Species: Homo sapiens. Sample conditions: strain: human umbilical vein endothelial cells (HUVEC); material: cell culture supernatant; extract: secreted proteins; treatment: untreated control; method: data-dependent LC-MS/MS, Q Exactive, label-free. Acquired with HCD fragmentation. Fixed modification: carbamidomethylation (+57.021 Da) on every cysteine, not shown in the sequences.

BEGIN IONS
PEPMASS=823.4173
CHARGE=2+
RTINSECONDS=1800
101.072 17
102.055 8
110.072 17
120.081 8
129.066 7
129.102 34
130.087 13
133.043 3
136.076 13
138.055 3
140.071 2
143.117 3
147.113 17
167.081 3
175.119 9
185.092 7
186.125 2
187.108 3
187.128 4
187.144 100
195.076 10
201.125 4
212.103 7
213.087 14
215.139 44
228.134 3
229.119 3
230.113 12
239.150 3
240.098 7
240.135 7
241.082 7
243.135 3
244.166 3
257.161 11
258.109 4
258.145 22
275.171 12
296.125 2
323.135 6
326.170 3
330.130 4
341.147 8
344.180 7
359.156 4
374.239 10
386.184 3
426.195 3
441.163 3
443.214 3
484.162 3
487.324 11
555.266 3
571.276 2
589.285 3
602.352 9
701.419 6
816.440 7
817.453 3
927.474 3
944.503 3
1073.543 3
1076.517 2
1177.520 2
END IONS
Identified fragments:
a2	187.144
b2	215.139
y1-H2O	129.102
y2-NH3	258.145
imm(Q)	101.072
y1	147.113
y1-NH3	130.087
y2	275.171
internal-TQ	230.113
y2-H2O	257.161
y4	487.324
y3	374.239
y5	602.352
internal-ETQ-H2O	341.147
imm(E)	102.055
y7	816.440
internal-TQ-H2O	212.103
internal-QE-H2O	240.098
b3	344.180
y6	701.419
internal-QE	258.109
internal-ETQ	359.156
internal-DVD	330.130
internal-DL-CO	201.125
internal-VQ	228.134
y8	944.503
y8-NH3	927.474
internal-DL	229.119
internal-DVDL	443.214
b3-H2O	326.170
internal-LE	243.135
y9	1073.543
Assignment: TLETQEQDVDLVQK (confident, 99%)
Modified residues: none | Calculated monoisotopic mass: 1644.8206 Da | Intensity explained: 71% | Bonds covered: 11 of 13 | Stretches of unproven order: T1-L2, T4-Q5